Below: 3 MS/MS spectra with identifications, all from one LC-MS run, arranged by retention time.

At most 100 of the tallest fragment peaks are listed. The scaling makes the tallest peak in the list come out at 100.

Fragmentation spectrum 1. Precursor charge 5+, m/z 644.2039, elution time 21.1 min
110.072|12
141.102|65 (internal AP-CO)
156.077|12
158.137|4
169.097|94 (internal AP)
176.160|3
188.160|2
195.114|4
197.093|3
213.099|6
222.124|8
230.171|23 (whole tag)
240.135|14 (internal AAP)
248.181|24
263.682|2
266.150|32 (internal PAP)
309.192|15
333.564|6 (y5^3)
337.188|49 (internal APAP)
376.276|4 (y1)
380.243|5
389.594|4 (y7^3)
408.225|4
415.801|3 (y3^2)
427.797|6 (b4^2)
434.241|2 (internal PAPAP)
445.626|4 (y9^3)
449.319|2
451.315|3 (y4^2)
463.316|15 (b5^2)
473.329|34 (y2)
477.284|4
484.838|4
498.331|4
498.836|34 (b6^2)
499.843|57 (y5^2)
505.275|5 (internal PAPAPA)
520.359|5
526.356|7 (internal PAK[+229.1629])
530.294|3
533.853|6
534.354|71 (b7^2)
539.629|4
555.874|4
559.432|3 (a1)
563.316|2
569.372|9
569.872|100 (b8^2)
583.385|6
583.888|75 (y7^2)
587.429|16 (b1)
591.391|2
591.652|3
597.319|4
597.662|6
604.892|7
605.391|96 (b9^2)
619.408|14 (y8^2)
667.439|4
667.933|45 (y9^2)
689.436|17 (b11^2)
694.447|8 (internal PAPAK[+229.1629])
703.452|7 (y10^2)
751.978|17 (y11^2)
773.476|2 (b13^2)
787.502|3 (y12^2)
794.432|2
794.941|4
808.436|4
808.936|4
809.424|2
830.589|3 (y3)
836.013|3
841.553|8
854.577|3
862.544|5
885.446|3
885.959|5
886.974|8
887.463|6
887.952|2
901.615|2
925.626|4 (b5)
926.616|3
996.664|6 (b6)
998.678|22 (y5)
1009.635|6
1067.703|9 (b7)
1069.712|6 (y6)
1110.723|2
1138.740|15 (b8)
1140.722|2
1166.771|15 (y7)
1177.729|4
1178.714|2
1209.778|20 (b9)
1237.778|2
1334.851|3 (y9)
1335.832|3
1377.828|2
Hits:
  [+229.1629]-K[+229.1629]PVAAAAAAPAPAPAPAPAPAPAK[+229.1629]PK[+229.1629] picked at isotope +1 (99%)
Bond coverage: 21 of 25 | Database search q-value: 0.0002

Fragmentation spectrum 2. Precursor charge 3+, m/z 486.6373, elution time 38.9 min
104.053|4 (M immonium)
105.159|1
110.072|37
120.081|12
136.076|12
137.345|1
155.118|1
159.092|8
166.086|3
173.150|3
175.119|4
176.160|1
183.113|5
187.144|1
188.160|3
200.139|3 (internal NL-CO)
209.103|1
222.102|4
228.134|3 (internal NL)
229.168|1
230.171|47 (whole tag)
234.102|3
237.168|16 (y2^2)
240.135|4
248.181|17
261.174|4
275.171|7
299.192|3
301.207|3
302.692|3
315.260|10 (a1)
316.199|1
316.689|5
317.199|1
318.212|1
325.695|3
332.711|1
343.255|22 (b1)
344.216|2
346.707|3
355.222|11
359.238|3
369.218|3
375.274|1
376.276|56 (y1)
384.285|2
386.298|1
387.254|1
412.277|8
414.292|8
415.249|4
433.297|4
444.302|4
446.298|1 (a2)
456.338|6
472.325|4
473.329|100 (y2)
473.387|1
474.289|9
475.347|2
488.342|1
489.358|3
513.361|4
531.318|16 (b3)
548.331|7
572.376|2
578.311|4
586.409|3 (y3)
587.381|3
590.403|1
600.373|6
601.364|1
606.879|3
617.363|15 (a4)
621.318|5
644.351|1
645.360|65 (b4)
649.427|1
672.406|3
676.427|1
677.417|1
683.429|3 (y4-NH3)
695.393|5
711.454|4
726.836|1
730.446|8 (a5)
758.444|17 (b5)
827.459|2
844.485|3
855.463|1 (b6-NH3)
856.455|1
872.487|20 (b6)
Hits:
  [+229.1629]-IMGNLNLPK[+229.1629] (99%)
Bond coverage: 7 of 8 | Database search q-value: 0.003

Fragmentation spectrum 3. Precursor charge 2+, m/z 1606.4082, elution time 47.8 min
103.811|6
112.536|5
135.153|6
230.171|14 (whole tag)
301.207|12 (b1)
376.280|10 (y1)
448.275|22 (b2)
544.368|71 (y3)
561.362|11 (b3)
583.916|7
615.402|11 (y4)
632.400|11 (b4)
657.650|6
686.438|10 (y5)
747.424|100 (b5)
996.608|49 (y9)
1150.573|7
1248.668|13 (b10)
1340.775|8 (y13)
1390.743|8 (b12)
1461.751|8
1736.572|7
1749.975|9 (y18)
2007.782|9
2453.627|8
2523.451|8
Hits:
  [+229.1629]-AFLADPSAFVAAAPVAAATTAAPAAAAAPAK[+229.1629] picked at isotope +1 (90%)
Bond coverage: 14 of 30 | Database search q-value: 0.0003

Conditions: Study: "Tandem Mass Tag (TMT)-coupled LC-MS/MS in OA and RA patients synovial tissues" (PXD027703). The sample was taken from Homo sapiens. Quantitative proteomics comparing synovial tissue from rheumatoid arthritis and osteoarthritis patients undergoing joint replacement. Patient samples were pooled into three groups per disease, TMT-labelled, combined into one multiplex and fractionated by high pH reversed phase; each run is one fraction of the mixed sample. Sample conditions: run type: fraction series; material: synovial tissue; mixed groups: rheumatoid arthritis pools and osteoarthritis pools; extract: high pH reversed-phase peptide fraction. The digesting enzyme was trypsin. Mass spectrometer Q Exactive, fragmentation HCD.